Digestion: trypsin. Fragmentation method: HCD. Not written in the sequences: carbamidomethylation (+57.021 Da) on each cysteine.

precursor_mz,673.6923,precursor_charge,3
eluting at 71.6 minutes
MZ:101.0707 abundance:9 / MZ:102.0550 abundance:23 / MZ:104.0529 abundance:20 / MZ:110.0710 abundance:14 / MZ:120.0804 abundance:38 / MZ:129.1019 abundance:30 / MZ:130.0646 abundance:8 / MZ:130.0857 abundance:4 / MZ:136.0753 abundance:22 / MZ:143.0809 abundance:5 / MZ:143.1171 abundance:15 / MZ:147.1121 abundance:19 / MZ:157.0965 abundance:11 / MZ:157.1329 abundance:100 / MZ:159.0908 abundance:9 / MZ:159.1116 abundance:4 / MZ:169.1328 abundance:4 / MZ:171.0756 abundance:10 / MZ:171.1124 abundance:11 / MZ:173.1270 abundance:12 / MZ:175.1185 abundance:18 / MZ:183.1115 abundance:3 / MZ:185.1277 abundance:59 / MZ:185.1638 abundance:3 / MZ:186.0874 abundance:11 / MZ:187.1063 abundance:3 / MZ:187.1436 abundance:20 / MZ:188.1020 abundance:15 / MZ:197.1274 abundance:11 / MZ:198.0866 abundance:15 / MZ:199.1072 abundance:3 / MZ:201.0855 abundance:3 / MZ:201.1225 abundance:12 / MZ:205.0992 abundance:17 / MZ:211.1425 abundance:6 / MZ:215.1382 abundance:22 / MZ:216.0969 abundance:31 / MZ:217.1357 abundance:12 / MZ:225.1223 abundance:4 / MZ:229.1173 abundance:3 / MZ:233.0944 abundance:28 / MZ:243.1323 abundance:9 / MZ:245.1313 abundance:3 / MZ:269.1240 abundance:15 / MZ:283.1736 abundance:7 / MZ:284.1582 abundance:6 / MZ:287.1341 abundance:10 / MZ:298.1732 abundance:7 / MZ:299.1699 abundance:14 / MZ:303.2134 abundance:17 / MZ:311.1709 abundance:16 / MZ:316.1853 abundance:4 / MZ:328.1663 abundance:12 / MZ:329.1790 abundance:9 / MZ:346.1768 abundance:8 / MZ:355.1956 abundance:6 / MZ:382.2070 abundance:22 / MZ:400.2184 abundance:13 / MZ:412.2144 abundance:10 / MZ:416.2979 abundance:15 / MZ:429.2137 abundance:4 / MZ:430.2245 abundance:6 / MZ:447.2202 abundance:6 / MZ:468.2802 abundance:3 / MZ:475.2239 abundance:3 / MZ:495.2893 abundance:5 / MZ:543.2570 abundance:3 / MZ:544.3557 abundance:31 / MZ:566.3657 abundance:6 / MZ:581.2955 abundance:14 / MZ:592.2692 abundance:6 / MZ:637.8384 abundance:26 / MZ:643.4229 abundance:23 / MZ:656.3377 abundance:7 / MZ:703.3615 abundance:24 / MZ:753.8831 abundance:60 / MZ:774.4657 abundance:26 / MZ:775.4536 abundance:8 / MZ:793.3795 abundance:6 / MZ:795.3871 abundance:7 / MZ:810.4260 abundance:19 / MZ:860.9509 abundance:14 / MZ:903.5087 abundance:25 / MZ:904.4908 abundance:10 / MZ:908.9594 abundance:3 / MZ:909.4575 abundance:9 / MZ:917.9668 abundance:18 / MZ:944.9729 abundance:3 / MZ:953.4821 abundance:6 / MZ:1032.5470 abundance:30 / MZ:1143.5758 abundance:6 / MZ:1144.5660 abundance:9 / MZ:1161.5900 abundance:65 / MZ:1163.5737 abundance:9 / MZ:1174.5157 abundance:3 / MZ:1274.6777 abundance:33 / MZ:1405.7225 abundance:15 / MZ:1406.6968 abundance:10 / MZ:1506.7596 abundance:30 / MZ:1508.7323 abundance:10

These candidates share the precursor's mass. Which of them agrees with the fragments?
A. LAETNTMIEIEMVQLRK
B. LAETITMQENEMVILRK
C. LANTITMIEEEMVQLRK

C, sequence LANTITMIEEEMVQLRK. Match counts for b and y ions: 10 for A, 6 for B and 23 for C.

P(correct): 99%
Assignments: a2 157.1329; y9 1161.5900; y12++ 753.8831; b2 185.1277; y10 1274.6777; y4 544.3557; int. NT 216.0969; y12 1506.7596; y8 1032.5470; y1-H2O 129.1019; int. TM 233.0944; y6 774.4657; y10++ 637.8384; y7 903.5087; y11++ 703.3615; y5 643.4229; Imm-E 102.0550; b4-H2O 382.2070; int. TI 215.1382; Imm-M 104.0529; int. TI-CO 187.1436; y13++ 810.4260; y1 147.1121; y15++ 917.9668; y2 303.2134; int. TM-CO 205.0992; int. NTI-H2O 311.1709; int. NT-H2O 198.0866; int. ANT-H2O 269.1240; int. NT-CO 188.1020; y3 416.2979; y11 1405.7225; y9++ 581.2955; b3 299.1699; y14++ 860.9509; b4 400.2184; int. MI-CO 217.1357; int. ITM-H2O 328.1663; int. TI-H2O 197.1274; int. AN 186.0874; int. ANT 287.1341; int. IE 243.1323; y9-NH3 1144.5660; y15-NH3++ 909.4575; Imm-Q 101.0707; int. NTI 329.1790; int. ITM 346.1768; int. TIT-H2O 298.1732; y16++ 953.4821; y9-H2O 1143.5758; b5-H2O 495.2893; y1-NH3 130.0857; int. TIT 316.1853; int. IE-H2O 225.1223; int. TMIE 475.2239; y15-H2O++ 908.9594; y16-NH3++ 944.9729; int. MI 245.1313